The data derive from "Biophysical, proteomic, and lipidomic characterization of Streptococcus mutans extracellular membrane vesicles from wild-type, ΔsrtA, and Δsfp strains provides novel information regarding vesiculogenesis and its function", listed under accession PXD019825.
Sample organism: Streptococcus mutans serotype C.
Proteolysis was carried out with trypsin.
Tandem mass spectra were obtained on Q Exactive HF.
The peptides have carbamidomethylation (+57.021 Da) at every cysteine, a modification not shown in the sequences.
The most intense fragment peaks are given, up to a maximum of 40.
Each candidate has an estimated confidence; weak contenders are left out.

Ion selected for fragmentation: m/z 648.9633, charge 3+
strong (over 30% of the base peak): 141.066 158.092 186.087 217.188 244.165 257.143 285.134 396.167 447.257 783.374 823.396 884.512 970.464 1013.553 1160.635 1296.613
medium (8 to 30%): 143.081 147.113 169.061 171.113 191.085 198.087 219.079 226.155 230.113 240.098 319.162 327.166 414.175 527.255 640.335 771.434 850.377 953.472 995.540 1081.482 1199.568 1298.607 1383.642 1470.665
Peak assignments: y1 147.113, y3 319.162, y4 447.257, y7 823.396, y8 970.464, y10 1199.568, y11 1296.613, y12 1383.642, b2 186.087, y9-NH3 1081.482, b2-NH3 169.061, b3-NH3 240.098, a2 158.092, int. AA 143.081, int. SM-CO 191.085, int. SM 219.079, int. TQ 230.113, int. PTQ 327.166
Candidate sequences:
1. NAASMSSPTQFNFDKGDK (0.99)
Elemental formula: C82H125N23O30S
Monoisotopic mass: 1943.8683 Da
Precursor mass error: -0.1 ppm
Explained intensity: 46%
Backbone bonds with an ion: 9 of 17
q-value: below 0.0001
Observed mass: 1943.868 Da
Further peaks fit a co-eluting peptide: HFELAANIGTPK, charge 2, m/z 649.35; its peaks: y2 244.165, b2 285.134, b3 414.175, y8 771.434, b7 783.374, y11 1160.635